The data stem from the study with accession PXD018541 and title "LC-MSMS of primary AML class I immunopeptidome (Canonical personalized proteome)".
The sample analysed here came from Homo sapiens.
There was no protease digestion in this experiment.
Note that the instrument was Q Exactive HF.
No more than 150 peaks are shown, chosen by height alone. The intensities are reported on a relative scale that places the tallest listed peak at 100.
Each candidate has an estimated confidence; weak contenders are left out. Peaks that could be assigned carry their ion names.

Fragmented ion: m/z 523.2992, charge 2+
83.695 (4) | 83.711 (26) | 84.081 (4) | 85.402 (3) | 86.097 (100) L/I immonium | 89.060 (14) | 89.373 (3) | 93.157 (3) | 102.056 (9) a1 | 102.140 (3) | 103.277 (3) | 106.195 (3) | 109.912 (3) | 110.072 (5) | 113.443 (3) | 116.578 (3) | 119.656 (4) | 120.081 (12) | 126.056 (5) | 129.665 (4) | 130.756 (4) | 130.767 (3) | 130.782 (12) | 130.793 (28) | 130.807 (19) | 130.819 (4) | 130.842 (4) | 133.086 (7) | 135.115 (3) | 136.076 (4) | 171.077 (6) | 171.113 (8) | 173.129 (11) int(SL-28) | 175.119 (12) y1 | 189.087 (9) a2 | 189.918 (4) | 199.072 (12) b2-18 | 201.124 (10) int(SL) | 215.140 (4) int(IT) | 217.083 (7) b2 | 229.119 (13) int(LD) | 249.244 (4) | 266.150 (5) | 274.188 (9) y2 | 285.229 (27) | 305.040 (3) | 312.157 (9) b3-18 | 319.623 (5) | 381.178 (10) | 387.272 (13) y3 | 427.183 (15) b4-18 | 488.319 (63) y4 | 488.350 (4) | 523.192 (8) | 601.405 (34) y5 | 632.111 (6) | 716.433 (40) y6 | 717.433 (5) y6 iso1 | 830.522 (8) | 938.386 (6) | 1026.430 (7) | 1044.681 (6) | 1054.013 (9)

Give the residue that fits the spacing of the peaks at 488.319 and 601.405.
The match is leucine or isoleucine (L/I): gap 113.086, residue mass 113.084.

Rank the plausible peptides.
ESLDITIVR [very high]

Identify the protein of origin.
Rho family-interacting cell polarization regulator 2 (RIPOR2, Q9Y4F9), residues 739 to 747.

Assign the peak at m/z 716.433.
You are looking at y6 at m/z 716.433, which corresponds to the last 6 residues (DITIVR), charge 1+.

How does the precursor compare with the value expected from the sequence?
The m/z should be 523.2980 in theory, so the error is +2.2 ppm.

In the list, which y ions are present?
y1, y2, y3, y4, y5 and y6.